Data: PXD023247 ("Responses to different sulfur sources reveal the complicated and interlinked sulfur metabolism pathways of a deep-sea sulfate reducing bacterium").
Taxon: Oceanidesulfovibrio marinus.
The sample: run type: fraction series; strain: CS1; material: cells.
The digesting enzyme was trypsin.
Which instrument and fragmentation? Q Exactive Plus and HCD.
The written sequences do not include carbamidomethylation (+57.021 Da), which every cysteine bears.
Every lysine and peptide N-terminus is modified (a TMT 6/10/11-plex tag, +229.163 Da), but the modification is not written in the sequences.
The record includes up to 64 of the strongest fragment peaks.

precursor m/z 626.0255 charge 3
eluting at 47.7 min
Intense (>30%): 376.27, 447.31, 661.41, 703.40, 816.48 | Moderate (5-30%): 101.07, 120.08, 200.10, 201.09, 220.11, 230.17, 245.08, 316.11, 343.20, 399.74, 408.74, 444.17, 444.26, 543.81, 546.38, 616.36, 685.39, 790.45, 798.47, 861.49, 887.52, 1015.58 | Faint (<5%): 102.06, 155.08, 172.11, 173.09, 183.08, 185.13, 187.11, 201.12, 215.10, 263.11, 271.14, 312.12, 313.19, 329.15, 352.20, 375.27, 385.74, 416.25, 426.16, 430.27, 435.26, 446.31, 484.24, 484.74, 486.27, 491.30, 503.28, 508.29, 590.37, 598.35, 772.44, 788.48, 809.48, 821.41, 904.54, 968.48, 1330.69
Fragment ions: 376.27 = y1+, 447.31 = y2+, 546.38 = y3+, 661.41 = y4+, 790.45 = y5+, 861.49 = y6+, 416.25 = b1+, 503.28 = b2+, 616.36 = b3+, 703.40 = b4+, 816.48 = b5+, 887.52 = b6+, 1015.58 = b7+, 1330.69 = b10+, 772.44 = y5-H2O+, 486.27 = y7-H2O++, 598.35 = b3-H2O+, 685.39 = b4-H2O+, 798.47 = b5-H2O+, 788.48 = a5+, 172.11 = int. AQ-CO, 173.09 = int. AE-CO, 183.08 = int. AE-H2O, 185.13 = int. LA, 187.11 = int. DV-CO, 200.10 = int. AQ, 201.09 = int. AE, 201.12 = int. SL, 215.10 = int. DV, 245.08 = int. ED, 271.14 = int. AQA, 313.19 = int. LAQ, 316.11 = int. AED, 329.15 = int. QAE, 444.17 = int. QAED, 101.07 = imm(Q), 102.06 = imm(E), 230.17 = whole tag
Leading candidate: WSLSLAQAEDVAK
Certainty: 99%
Modifications: only the fixed ones
Molecular formula: C79[13C]8H140N18[15N]2O25
Calculated mass: 1875.0508 Da
Cleavages seen: 12 of 12
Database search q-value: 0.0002
Taxon: Oceanidesulfovibrio marinus